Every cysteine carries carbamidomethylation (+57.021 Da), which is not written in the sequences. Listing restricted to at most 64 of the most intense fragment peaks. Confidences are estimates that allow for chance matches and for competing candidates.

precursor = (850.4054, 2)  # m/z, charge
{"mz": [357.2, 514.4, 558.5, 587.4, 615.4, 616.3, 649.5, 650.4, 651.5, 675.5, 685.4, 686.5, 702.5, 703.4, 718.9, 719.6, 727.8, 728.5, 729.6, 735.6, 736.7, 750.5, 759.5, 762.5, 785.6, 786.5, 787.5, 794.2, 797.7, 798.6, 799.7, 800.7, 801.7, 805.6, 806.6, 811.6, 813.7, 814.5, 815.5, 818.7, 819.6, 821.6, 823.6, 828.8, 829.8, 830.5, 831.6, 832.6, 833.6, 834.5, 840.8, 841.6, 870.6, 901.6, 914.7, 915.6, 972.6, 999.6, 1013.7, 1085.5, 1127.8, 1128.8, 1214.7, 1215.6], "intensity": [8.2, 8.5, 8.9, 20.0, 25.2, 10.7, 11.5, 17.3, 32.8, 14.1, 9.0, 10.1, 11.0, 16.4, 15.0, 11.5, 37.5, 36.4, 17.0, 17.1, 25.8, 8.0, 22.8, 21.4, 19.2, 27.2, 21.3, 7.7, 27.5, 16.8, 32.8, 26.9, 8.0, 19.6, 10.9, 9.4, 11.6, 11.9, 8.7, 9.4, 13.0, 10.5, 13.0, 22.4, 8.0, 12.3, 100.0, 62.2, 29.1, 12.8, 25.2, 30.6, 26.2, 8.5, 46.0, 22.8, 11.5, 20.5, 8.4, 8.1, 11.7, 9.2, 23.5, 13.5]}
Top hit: IDQESQEAALTETHK
Chance of being right: 90%
Modified residues: none | Elemental formula: C70H114N20O29 | Theoretical neutral mass: 1698.8061 Da | Error: -5.8 ppm | Share of listed intensity explained: 28% | Bond coverage: 11 of 14 | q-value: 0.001 | Protein: Formin-2 (Fmn2, Q9JL04) | Position in protein: 1478-1492 | Order taken from the database: E12-K15
Peak labels: 728.5 -> y6; 799.7 -> y7; 841.6 -> precursor-18^2; 870.6 -> y8; 736.7 -> y13^2; 615.4 -> y5; 1214.7 -> y11; 999.6 -> y9; 729.6 -> y6 isotope; 1215.6 -> y11 isotope; 830.5 -> b7; 1127.8 -> y10; 972.6 -> b9; 616.3 -> y5 isotope; 1128.8 -> y10 isotope; 901.6 -> b8; 514.4 -> y4; 357.2 -> b3; 1085.5 -> b10; 794.2 -> y14^2

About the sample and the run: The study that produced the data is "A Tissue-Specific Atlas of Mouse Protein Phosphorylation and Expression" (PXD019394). Source organism: Mus musculus. The sample: run type: fraction series; material: brain; extract: whole proteome, in-gel tryptic digest; fraction: 3. Enzyme: trypsin. For these measurements the instrument was LTQ Orbitrap and fragmentation was done by CID. MS2 resolution: low (0.5 m/z tolerance).